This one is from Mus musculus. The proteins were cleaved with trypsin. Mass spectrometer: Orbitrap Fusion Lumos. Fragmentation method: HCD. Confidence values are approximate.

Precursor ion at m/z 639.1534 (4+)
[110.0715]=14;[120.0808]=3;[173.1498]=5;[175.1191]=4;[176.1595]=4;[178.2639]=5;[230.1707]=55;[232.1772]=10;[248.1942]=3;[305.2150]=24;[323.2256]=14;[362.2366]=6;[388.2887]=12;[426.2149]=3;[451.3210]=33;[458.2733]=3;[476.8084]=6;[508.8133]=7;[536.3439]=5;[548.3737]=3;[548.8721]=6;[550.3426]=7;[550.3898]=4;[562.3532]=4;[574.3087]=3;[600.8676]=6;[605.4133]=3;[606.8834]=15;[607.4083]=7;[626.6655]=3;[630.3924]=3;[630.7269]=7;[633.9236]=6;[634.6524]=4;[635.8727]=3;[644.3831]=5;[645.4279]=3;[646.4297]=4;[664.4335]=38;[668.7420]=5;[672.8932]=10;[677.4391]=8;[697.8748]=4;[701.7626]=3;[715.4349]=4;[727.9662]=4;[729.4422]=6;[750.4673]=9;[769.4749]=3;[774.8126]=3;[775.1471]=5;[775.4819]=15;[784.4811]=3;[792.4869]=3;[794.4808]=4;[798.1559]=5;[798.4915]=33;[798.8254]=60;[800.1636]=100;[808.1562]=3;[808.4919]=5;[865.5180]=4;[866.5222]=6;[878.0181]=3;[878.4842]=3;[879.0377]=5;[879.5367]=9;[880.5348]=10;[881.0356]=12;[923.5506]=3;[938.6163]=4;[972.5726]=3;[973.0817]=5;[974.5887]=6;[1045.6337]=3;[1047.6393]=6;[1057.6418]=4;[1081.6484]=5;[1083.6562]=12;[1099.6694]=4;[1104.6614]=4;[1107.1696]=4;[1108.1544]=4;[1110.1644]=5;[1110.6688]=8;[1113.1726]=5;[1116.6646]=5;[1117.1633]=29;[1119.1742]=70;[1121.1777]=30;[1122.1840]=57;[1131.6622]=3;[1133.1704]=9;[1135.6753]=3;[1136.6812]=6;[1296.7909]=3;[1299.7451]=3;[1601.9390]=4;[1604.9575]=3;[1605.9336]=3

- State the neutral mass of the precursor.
  2552.584 Da, which is the difference m/z − 1.00728 multiplied by 4.

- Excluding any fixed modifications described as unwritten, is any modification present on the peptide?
  Yes, namely a TMTpro tag on the N-terminus, a TMTpro tag on K2, a TMTpro tag on K10 and a TMTpro tag on K14.

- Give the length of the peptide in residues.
  Its length is 14 residues.

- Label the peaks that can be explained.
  {"imm F": 120.08, "tag ion": 305.22, "b1": 362.24, "y1": 451.32, "b4^2": 476.81, "y5^2": 548.87, "b5^2": 550.34, "y2": 550.39, "b6^2": 600.87, "y6^2": 605.41, "y3": 607.41, "b10^3": 630.73, "y7^2": 633.92, "prec-H2O^4": 634.65, "b7-NH3^2": 635.87, "b7^2": 644.38, "y4": 664.43, "b12^3": 668.74, "b8^2": 672.89, "y8^2": 677.44, "b13^3": 701.76, "y9^2": 727.97, "b9^2": 729.44, "y10-H2O^2": 792.49, "y12^2": 880.53, "y12^2 M+1": 881.04, "b5": 1099.67}

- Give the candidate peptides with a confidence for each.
  [TMTpro]-GK[TMTpro]GTFTSGLK[TMTpro]GGVK[TMTpro]
Confidence: 99%

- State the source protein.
  Succinate--CoA ligase [ADP-forming] subunit beta, mitochondrial (Sucla2, Q9Z2I9), residues 107 to 120.

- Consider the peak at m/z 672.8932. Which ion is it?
  At m/z 672.8932 the ion is b8^2, which denotes the first 8 residues (GKGTFTSG), charge 2+.

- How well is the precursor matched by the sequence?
  A theoretical m/z of 639.1522 puts the error at +1.9 ppm.